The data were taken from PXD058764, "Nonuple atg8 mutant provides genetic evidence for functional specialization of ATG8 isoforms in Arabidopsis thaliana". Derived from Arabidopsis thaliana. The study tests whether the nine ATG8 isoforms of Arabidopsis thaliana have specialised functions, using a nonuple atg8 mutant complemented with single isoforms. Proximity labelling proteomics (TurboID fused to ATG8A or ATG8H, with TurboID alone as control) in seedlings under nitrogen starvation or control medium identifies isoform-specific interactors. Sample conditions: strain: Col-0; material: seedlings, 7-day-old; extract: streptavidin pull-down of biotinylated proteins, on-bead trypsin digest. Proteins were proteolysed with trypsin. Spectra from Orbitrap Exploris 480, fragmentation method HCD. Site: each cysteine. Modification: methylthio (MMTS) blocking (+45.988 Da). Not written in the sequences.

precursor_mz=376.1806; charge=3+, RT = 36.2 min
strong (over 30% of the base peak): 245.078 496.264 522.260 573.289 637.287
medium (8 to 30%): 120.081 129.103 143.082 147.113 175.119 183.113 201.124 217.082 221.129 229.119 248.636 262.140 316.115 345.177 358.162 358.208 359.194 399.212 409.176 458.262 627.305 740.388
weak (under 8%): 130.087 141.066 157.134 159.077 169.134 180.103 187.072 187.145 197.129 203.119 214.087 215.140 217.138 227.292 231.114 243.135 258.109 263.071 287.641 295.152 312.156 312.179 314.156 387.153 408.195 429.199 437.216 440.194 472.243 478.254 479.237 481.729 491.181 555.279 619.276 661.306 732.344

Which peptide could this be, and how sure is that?
AADELMPSHR (0.99)

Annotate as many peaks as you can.
* 143.082 = b2
* 175.119 = y1
* 248.636 = y4++
* 258.109 = b3
* 295.152 = y2-NH3
* 312.179 = y2
* 314.156 = y5++
* 316.115 = ADE internal
* 358.162 = DEL internal
* 387.153 = b4
* 399.212 = y3
* 429.199 = ADEL internal
* 478.254 = y4-H2O
* 479.237 = y4-NH3
* 496.264 = y4
* 627.305 = y5
* 740.388 = y6

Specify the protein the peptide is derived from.
Bms1-type G domain-containing protein (AXX17_At1g06360, A0A178WK84), residues 2 to 11 (other genes whose proteins hold it: 5).